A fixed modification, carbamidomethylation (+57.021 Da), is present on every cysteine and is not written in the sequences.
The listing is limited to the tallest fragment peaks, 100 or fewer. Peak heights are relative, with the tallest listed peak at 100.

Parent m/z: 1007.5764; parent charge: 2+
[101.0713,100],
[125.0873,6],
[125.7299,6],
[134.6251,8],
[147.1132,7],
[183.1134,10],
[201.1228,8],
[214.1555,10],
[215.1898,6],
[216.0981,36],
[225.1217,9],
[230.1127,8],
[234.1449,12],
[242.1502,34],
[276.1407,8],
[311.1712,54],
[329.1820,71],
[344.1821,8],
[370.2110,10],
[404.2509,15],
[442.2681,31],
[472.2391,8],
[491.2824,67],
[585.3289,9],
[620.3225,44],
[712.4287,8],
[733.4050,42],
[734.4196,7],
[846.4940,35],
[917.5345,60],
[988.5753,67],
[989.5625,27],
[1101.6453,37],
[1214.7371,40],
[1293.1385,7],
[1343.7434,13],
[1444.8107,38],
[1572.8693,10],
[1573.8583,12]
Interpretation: LSQLQTELLAALLESGLSK
Posterior probability: 0.99
Mass error: +1.2 ppm | Bonds covered: 15 of 18 | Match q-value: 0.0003 | Measured neutral mass: 2013.138 Da
Ion assignments: 147.1132 [y1 +K]; 234.1449 [y2 +S]; 404.2509 [y4 +GL]; 491.2824 [y5 +S]; 620.3225 [y6 +E]; 733.4050 [y7 +L]; 846.4940 [y8 +L]; 917.5345 [y9 +A]; 988.5753 [y10 +A]; 1101.6453 [y11 +L]; 1214.7371 [y12 +L]; 1444.8107 [y14 +TE]; 1572.8693 [y15 +Q]; 201.1228 [b2 +LS]; 329.1820 [b3 +Q]; 442.2681 [b4 +L]; 183.1134 [b2-H2O]; 311.1712 [b3-H2O]; 214.1555 [int QL-CO]; 216.0981 [int SQ]; 230.1127 [int QT]; 242.1502 [int QL]; 344.1821 [int TEL]; 370.2110 [int QLQ]; 472.2391 [int LQTE]; 101.0713 [Imm-Q]

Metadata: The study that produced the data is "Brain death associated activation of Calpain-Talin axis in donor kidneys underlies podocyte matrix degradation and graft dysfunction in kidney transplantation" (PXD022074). The sample analysed here came from Homo sapiens. Digestion was done with trypsin. MS used: Q Exactive HF.